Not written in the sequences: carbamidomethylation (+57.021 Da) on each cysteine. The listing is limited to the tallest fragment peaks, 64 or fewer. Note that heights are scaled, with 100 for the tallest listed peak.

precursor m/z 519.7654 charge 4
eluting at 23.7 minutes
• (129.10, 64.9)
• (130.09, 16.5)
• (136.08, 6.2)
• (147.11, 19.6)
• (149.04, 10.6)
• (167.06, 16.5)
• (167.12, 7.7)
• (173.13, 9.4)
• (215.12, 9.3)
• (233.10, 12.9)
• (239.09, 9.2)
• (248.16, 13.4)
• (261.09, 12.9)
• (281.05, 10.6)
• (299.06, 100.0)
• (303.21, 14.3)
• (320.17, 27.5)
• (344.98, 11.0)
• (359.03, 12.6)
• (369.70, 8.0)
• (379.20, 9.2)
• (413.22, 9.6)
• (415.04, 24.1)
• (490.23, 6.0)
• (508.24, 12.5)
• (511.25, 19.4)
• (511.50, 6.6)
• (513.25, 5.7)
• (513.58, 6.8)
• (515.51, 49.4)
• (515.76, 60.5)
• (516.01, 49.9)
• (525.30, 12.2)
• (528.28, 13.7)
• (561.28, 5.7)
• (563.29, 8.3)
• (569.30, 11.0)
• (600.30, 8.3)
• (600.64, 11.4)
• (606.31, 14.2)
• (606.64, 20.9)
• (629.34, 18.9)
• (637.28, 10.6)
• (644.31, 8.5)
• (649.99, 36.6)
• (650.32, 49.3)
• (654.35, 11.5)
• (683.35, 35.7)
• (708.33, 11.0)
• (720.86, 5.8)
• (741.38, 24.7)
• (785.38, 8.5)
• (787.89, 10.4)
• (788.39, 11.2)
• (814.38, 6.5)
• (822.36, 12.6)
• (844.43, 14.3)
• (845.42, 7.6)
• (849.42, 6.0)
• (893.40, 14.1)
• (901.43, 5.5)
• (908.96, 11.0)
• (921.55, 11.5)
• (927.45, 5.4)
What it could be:
- KMEIYRPHKANAEEMTK	99%
Elemental formula: C89H146N26O27S2; Precursor mass error: +1.6 ppm; Share of listed intensity explained: 52%; Bonds covered: 13 of 16; Order taken from the database: Y5-H8
Peak identities: y1-H2O at 129.10; prec-NH3⁴⁺+i at 515.76; prec-NH3⁴⁺+2i at 516.01; prec-NH3⁴⁺ at 515.51; y16³⁺+i at 650.32; y16³⁺ at 649.99; y15³⁺+i at 606.64; y1 at 147.11; y9²⁺ at 511.25; y1-NH3 at 130.09; y14²⁺ at 844.43; y15³⁺ at 606.31; y8 at 893.40; b8²⁺ at 528.28; y2 at 248.16; y7 at 822.36; y4 at 508.24; y13²⁺+i at 788.39; y6 at 708.33; y15²⁺ at 908.96; y5 at 637.28; y13²⁺ at 787.89; y3 at 379.20; y14³⁺ at 563.29; imm Y at 136.08; b14²⁺ at 849.42; y4-H2O at 490.23

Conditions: Taxonomy: Homo sapiens. Digestion was done with trypsin. Fragmentation type: HCD.